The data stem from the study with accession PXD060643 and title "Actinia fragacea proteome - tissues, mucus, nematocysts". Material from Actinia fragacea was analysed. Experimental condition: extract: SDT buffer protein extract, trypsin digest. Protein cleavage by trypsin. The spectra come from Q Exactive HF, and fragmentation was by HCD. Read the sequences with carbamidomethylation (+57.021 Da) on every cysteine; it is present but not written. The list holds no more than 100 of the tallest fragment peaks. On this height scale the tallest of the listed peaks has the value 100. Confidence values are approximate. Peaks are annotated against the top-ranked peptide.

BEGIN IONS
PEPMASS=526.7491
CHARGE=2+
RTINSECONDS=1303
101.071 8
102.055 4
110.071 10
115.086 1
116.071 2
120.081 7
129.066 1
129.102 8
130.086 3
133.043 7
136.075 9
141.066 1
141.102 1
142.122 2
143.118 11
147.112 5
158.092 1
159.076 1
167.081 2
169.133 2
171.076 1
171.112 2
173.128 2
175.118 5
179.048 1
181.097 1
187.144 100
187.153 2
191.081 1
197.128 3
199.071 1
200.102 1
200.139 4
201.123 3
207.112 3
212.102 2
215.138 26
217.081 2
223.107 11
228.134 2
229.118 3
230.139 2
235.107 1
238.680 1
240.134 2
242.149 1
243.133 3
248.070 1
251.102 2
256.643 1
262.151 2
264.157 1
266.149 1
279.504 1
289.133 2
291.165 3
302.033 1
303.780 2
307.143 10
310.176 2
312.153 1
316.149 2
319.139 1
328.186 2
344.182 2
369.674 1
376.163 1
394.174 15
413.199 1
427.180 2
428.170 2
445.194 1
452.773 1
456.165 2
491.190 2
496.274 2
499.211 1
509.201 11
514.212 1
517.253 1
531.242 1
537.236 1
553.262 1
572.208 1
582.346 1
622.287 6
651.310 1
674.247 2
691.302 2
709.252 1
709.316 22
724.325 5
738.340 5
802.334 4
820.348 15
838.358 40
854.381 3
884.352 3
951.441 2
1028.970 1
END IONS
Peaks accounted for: {"147.112": "y1 +K", "307.143": "y2 +C", "394.174": "y3 +S", "509.201": "y4 +D", "622.287": "y5 +L", "709.316": "y6 +S", "838.358": "y7 +E", "951.441": "y8 +L", "215.138": "b2 +TL", "344.182": "b3 +E", "129.102": "y1-H2O", "130.086": "y1-NH3", "289.133": "y2-H2O", "376.163": "y3-H2O", "491.190": "y4-H2O", "691.302": "y6-H2O", "820.348": "y7-H2O", "197.128": "b2-H2O", "413.199": "b4-H2O", "187.144": "a2", "173.128": "internal SL-CO", "199.071": "internal ES-H2O", "201.123": "internal SL", "217.081": "internal ES", "229.118": "internal LD", "243.133": "internal LE", "248.070": "internal SC", "316.149": "internal SLD", "445.194": "internal ESLD", "102.055": "Imm-E", "133.043": "Imm-C(cam)"}
ID: TLESLDSCK (very strong, 99%)
PTMs: only the fixed ones; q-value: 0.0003; Neutral mass: 1051.484 Da